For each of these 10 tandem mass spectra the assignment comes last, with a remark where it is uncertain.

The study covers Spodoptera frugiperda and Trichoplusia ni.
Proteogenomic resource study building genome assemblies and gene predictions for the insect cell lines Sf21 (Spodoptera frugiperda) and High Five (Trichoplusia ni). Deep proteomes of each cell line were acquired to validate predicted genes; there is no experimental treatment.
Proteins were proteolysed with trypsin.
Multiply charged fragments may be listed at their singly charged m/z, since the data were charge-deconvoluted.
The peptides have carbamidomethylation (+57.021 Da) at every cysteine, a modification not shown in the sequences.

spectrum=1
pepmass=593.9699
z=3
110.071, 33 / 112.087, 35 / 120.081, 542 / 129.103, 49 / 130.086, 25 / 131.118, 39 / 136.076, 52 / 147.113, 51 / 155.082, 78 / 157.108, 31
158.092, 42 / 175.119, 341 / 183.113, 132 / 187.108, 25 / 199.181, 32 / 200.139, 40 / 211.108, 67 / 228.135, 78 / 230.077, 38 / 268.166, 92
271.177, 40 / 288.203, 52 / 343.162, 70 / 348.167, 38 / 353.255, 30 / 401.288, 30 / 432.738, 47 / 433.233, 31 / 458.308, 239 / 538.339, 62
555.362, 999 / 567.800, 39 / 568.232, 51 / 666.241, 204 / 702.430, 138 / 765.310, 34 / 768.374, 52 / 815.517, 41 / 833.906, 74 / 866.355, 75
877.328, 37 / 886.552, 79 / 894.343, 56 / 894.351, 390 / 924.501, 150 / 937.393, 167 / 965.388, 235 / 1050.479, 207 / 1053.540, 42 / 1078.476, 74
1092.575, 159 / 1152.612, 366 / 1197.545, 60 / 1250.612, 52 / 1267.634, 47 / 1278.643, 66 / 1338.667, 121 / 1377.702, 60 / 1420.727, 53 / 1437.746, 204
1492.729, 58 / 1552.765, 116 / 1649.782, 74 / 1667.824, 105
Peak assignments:
- y5, 555.362
- immonium F, 120.081
- b8, 894.351
- y1, 175.119
- y4, 458.308
- b9, 965.388
- a10, 1050.479
- y13, 1437.746
- b6, 666.241
- a9, 937.393
- y6, 702.430
- y12, 1338.667
- y14, 1552.765
- int(PGL), 268.166
- y8, 886.552
- int(PG), 155.082
- b2, 228.135
- a8, 866.355
- y15²⁺, 833.906
- y15-NH3, 1649.782
- b10, 1078.476
- b3, 343.162
- b2-NH3, 211.108
- y5-NH3, 538.339
- y13-NH3, 1420.727
- y2, 288.203
- y14-NH3²⁺, 768.374
- y11-NH3, 1250.612
- y11, 1267.634
- y1-NH3, 158.092
- y7, 815.517
- y2-NH3, 271.177
- a2, 200.139
- int(ND), 230.077
- b8-NH3, 877.328
- immonium R-NH3, 112.087
- b7, 765.310
- y1-H2O, 157.108
- y3, 401.288
Proposed peptides:
  LNDVADVEALFPGLLR, carrying a calcium ion in place of two protons (+37.947 Da) at an undetermined site (confidence 90%)
Protein: Inorganic pyrophosphatase (LOC118282016, A0A9R0ETK2)
Protein positions: 219-234

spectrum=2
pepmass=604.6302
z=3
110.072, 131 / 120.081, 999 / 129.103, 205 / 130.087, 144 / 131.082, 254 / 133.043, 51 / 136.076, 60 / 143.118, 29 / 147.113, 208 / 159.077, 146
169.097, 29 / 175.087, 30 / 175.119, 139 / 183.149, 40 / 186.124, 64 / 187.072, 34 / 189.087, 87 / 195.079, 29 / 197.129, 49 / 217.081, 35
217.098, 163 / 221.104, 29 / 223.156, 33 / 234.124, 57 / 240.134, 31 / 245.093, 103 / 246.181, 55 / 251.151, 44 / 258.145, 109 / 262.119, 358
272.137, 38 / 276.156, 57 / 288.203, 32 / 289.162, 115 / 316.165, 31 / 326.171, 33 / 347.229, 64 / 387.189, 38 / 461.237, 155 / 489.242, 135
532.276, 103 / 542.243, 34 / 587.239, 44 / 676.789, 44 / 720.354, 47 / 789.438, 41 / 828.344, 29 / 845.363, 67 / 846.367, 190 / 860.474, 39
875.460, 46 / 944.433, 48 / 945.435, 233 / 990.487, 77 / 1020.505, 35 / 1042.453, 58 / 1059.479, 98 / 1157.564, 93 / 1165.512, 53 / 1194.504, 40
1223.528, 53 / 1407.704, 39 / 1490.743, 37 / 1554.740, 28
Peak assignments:
- a2, 131.082
- y1, 147.113
- y1-H2O, 129.103
- b2, 159.077
- y1-NH3, 130.087
- immonium H, 110.072
- b3, 258.145
- y10, 1157.564
- y3, 347.229
- y2, 246.181
- b11, 1223.528
- immonium C(cam), 133.043
- b12²⁺, 676.789
- y7, 789.438
- y8, 860.474
- y12, 1407.704
- y13-CH4SO, 1490.743
- y9, 1020.505
- b5, 542.243
- b3-H2O, 240.134
- y13, 1554.740
Proposed peptides:
  SAVM[+15.9949]HIHCAAEEITVK (confidence 98%)
Theoretical neutral mass: 1810.8706 Da
Precursor error: -1.0 ppm
Protein: Eukaryotic peptide chain release factor GTP-binding subunit ERF3A isoform X1 (LOC118264000, A0A2H1VE87)
Protein positions: 554-569

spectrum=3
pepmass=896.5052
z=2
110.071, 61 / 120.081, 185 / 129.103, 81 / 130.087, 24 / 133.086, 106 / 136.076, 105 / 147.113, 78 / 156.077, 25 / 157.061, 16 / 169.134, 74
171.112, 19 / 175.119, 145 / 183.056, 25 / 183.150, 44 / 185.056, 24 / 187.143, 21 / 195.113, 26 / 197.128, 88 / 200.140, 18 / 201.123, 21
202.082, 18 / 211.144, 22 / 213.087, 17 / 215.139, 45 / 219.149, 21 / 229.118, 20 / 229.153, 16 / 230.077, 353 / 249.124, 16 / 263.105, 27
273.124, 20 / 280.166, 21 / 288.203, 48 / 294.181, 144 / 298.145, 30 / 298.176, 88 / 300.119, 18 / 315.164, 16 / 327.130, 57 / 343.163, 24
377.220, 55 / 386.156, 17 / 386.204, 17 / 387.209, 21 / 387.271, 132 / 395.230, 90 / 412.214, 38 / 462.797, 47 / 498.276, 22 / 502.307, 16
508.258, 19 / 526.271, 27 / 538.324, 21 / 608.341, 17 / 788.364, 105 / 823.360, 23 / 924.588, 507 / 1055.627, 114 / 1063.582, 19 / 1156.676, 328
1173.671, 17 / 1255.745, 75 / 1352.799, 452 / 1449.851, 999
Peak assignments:
- y13, 1449.851
- y8, 924.588
- y12, 1352.799
- b2, 230.077
- y10, 1156.676
- y1, 175.119
- int(PPV), 294.181
- y3, 387.271
- y9, 1055.627
- int(PPVT), 395.230
- int(PVT), 298.176
- int(PV), 197.128
- y11, 1255.745
- int(PV-CO), 169.134
- y2, 288.203
- y8²⁺, 462.797
- int(LP-CO), 183.150
- int(PPVTM), 526.271
- int(PP), 195.113
- b3, 343.163
- int(LP), 211.144
- int(PVT-H2O), 280.166
- int(PVLID), 538.324
- int(VT), 201.123
- int(N[+0.9840]L), 229.118
- a2, 202.082
- a3, 315.164
Proposed peptides:
  NN[+0.9840]LPPVTMPVLIDVIR (confidence 80%)
  N[+0.9840]NLPPVTMPVLIDVIR (confidence 20%)

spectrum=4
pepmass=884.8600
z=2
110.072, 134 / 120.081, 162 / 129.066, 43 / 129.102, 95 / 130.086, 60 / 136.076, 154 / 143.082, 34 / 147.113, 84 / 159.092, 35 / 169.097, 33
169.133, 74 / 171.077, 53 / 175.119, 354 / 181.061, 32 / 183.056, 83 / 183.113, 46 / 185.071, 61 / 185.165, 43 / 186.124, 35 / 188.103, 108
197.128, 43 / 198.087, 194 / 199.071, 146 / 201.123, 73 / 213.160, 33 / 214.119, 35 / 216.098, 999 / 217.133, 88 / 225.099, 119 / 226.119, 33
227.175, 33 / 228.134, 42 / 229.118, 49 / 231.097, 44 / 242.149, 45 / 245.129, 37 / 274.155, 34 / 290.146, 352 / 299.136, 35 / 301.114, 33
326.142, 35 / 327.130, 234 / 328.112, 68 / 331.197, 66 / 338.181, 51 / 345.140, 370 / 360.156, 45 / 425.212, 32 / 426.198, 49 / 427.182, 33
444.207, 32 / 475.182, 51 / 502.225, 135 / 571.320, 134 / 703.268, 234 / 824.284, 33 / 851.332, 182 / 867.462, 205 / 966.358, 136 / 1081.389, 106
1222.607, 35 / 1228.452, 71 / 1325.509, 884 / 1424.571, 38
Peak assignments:
- b2, 216.098
- y10, 1325.509
- b3, 345.140
- y1, 175.119
- y2, 290.146
- b3-H2O, 327.130
- y5-NH3, 703.268
- b2-H2O, 198.087
- y6, 851.332
- immonium F, 120.081
- b2-NH3, 199.071
- y7, 966.358
- y4, 502.225
- a2, 188.103
- y8, 1081.389
- int(PF-CO), 217.133
- int(VP-CO), 169.133
- int(EV-CO), 201.123
- y9, 1228.452
- b3-NH3, 328.112
- int(PFDD), 475.182
- int(EV), 229.118
- b4-H2O, 426.198
- int(PFD), 360.156
- int(TE), 231.097
- int(VP), 197.128
- y11, 1424.571
- int(PF), 245.129
- immonium W, 159.092
- b4-NH3, 427.182
- b4, 444.207
Proposed peptides:
  NTEVPFDDMW[+31.9898]PDDR (confidence 85%)
  NTEVPFDDM[+31.9898]WPDDR (confidence 5%)
Theoretical neutral mass: 1767.7046 Da
Precursor error: +0.5 ppm

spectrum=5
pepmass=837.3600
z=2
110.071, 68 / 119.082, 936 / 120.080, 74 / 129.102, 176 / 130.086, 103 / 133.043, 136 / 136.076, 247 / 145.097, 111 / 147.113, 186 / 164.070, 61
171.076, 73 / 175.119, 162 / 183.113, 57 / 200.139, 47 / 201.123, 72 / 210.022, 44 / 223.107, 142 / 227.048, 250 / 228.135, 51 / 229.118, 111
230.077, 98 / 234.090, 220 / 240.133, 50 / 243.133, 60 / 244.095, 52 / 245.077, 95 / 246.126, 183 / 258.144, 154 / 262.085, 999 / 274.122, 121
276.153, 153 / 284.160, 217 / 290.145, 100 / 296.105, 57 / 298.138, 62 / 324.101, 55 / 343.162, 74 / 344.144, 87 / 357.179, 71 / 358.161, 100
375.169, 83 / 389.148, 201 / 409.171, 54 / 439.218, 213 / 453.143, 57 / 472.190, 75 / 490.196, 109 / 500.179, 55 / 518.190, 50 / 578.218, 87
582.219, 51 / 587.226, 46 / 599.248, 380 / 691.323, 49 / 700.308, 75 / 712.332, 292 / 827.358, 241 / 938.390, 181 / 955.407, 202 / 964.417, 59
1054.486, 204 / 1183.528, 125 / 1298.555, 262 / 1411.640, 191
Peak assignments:
- b2, 262.085
- y4, 599.248
- y5, 712.332
- y10, 1298.555
- immonium Y, 136.076
- y6, 827.358
- a2, 234.090
- y3, 439.218
- y8, 1054.486
- int(CLD), 389.148
- y11, 1411.640
- y1, 147.113
- int(CL-CO), 246.126
- y7-NH3, 938.390
- y1-H2O, 129.102
- y2-H2O, 258.144
- y2, 276.153
- immonium C(cam), 133.043
- y9, 1183.528
- int(CL), 274.122
- int(LD), 229.118
- b4, 490.196
- y1-NH3, 130.086
- int(LDE), 358.161
- int(DE), 245.077
- int(DEV), 344.144
- b3, 375.169
- b4-H2O, 472.190
- int(VQD), 343.162
- int(LD-CO), 201.123
- int(EVQ), 357.179
- int(CYE), 453.143
- int(CY-CO), 296.105
- int(CY), 324.101
- int(VQ), 228.135
- y4-NH3, 582.219
- int(CLDE), 518.190
- int(VQ-CO), 200.139
Proposed peptides:
  TCLDEVQDLCYEK picked at isotope +1 (confidence 90%)
Theoretical neutral mass: 1671.7120 Da

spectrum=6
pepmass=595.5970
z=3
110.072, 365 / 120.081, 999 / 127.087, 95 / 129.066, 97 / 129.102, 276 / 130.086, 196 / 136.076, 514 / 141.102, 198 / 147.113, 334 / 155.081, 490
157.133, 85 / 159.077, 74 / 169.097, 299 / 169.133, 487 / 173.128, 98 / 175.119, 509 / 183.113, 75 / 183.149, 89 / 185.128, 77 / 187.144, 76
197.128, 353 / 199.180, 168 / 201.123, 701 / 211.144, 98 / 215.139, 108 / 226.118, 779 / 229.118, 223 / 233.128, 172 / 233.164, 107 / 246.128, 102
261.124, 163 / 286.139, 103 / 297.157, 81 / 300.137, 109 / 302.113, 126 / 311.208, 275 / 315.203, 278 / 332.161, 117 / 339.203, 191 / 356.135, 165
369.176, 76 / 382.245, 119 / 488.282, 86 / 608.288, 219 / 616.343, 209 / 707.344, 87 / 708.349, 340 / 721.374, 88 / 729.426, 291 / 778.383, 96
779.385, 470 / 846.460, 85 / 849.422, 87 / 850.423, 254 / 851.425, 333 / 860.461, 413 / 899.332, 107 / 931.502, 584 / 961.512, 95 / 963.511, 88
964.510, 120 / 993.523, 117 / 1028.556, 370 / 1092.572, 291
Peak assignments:
- immonium F, 120.081
- immonium H, 110.072
- y1, 147.113
- y8-NH3, 851.425
- y1-H2O, 129.102
- y8-H2O, 850.423
- y6, 608.288
- y1-NH3, 130.086
- b2, 356.135
- b7-H2O, 899.332
- y7, 721.374
Proposed peptides:
  W[+31.9898]HPDDFSFLSTSADK (confidence 40%)

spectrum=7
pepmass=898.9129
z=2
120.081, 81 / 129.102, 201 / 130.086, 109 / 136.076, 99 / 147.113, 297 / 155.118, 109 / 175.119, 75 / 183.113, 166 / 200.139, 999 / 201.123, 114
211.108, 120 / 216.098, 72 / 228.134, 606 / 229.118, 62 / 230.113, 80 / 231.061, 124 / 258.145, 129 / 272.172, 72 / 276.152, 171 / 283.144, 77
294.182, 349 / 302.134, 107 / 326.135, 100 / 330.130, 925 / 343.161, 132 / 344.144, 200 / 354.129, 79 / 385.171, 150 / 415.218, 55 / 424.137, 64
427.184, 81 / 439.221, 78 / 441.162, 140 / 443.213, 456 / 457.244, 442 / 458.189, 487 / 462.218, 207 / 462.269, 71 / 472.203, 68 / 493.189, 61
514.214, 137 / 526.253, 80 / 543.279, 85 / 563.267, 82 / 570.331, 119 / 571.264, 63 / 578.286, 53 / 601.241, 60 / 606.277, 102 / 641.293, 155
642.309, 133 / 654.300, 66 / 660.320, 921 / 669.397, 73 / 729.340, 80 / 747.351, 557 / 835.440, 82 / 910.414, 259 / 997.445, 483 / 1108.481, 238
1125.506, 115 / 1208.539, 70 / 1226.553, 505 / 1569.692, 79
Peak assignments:
- a2, 200.139
- y6, 660.320
- b2, 228.134
- y7, 747.351
- y11, 1226.553
- b4, 458.189
- y9, 997.445
- y1, 147.113
- y8, 910.414
- y10-NH3, 1108.481
- y4, 462.218
- y1-H2O, 129.102
- int(LDD), 344.144
- y2, 276.152
- int(PTGE), 385.171
- b4-NH3, 441.162
- int(PTGEE), 514.214
- y6-H2O, 642.309
- b3, 343.161
- y2-H2O, 258.145
- int(DD), 231.061
- b2-NH3, 211.108
- y10, 1125.506
- int(LD-CO), 201.123
- y1-NH3, 130.086
- b3-NH3, 326.135
- immonium Y, 136.076
- y5, 563.267
- int(TQ), 230.113
- y7-H2O, 729.340
- y14, 1569.692
- int(QS), 216.098
- y11-H2O, 1208.539
- int(LD), 229.118
Proposed peptides:
  NLDDITQSYSPTGEEK (confidence 99%)
Theoretical neutral mass: 1795.8112 Da
Precursor error: +0.0 ppm

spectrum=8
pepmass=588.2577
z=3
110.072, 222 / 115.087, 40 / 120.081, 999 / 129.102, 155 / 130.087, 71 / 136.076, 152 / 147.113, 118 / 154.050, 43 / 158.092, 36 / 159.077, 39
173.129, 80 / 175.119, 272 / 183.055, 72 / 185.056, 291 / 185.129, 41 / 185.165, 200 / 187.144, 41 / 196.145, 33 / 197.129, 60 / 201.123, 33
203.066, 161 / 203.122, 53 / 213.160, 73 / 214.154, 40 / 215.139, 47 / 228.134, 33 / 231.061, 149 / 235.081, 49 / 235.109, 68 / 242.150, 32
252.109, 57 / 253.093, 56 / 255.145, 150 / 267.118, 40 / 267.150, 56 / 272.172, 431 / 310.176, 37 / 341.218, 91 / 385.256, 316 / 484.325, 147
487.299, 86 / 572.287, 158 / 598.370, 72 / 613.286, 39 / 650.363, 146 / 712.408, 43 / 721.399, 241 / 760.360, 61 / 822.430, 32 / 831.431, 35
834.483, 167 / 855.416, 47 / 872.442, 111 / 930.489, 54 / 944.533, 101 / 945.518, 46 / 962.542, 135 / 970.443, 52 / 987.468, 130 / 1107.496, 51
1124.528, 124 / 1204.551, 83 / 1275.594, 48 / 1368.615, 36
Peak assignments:
- immonium F, 120.081
- y2, 272.172
- y3, 385.256
- y1, 175.119
- immonium H, 110.072
- int(VI-CO), 185.165
- a2, 203.066
- y2-NH3, 255.145
- b2, 231.061
- y4, 484.325
- y8, 987.468
- y9, 1124.528
- y7, 872.442
- int(VI), 213.160
- y5, 598.370
- int(NH), 252.109
- int(HD), 253.093
- y8-NH3, 970.443
- y9-NH3, 1107.496
- y7-NH3, 855.416
- y6, 712.408
- y11-NH3, 1368.615
- y1-NH3, 158.092
Proposed peptides:
  DDFFNHDCNNVIPR (confidence 99%)
Theoretical neutral mass: 1761.7529 Da
Precursor error: -0.9 ppm

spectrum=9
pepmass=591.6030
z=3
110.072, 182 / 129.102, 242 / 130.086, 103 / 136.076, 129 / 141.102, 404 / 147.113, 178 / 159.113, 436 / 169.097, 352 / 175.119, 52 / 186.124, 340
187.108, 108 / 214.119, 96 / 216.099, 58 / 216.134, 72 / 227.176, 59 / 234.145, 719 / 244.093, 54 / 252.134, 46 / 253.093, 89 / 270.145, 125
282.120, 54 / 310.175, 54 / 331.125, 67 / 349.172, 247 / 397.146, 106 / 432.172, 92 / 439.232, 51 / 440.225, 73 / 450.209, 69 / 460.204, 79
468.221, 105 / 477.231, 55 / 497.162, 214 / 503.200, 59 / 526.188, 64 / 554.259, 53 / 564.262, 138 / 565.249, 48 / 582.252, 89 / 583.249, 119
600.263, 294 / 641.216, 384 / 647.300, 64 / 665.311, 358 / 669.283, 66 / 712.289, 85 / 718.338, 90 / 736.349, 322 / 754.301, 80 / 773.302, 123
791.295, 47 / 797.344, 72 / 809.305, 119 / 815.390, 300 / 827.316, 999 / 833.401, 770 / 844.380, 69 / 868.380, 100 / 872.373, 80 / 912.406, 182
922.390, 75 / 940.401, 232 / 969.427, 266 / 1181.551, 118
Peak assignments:
- b8, 827.316
- y8, 833.401
- y2, 234.145
- a2, 159.113
- y6, 665.311
- b2-H2O, 169.097
- y7, 736.349
- y8-H2O, 815.390
- int(PATSQN[+0.9840]), 600.263
- y3, 349.172
- y1-H2O, 129.102
- b9, 940.401
- int(HDED), 497.162
- immonium H, 110.072
- a9, 912.406
- y1, 147.113
- y5, 564.262
- int(PAT), 270.145
- b8-H2O, 809.305
- b6, 583.249
- b2, 187.108
- int(GSHD), 397.146
- b5, 468.221
- y1-NH3, 130.086
- int(TSQN[+0.9840]), 432.172
- y7-H2O, 718.338
- int(HD), 253.093
- b7, 712.289
- y4-NH3, 460.204
- b9-H2O, 922.390
- a5, 440.225
- a3, 216.134
- b5-H2O, 450.209
- int(SQN[+0.9840]), 331.125
- y6-H2O, 647.300
- int(SQ), 216.099
- y4, 477.231
- int(QN[+0.9840]), 244.093
- int(GSH), 282.120
- int(PAT-H2O), 252.134
Proposed peptides:
  SVGSHDEDIPATSQN[+0.9840]SK (confidence 99%)
Theoretical neutral mass: 1771.7861 Da
Precursor error: +0.6 ppm

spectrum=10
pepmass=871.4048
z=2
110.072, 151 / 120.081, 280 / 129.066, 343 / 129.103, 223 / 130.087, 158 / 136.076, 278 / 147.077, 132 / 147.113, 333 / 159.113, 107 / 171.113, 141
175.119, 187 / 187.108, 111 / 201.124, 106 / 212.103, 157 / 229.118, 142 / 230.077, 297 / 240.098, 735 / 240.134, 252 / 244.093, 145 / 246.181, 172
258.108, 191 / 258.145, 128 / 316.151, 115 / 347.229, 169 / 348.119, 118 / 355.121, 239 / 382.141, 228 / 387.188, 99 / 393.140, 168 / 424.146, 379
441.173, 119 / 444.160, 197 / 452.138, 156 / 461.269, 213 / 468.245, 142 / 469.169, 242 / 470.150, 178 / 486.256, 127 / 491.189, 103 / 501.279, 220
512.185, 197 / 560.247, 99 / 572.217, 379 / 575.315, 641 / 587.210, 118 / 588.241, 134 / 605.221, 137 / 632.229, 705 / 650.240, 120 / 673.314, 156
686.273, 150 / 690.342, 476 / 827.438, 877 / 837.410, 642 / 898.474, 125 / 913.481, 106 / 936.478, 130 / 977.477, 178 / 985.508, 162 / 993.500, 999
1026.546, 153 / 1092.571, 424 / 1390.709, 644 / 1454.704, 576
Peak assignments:
- y9, 993.500
- b2-H2O, 240.098
- b5-H2O, 632.229
- y7, 837.410
- y5, 575.315
- y6, 690.342
- y10, 1092.571
- y1, 147.113
- int(DN), 230.077
- immonium F, 120.081
- immonium Y, 136.076
- b4-H2O, 469.169
- b3-H2O, 355.121
- y1-H2O, 129.103
- y4, 461.269
- b2, 258.108
- b4-NH3, 470.150
- y2, 246.181
- y3, 347.229
- int(DNY), 393.140
- y1-NH3, 130.087
- y6-NH3, 673.314
- int(QD), 244.093
- y8, 936.478
- b5, 650.240
- int(TV), 201.124
- int(FN[+0.9840]NN), 491.189
Proposed peptides:
  EQDNYVGVFN[+0.9840]NNTVK (confidence 95%)
Theoretical neutral mass: 1740.7955 Da
Precursor error: -0.3 ppm
Protein: Nucleolar protein 11 (LOC118272354, A0A9R0EMV1)
Protein positions: 69-83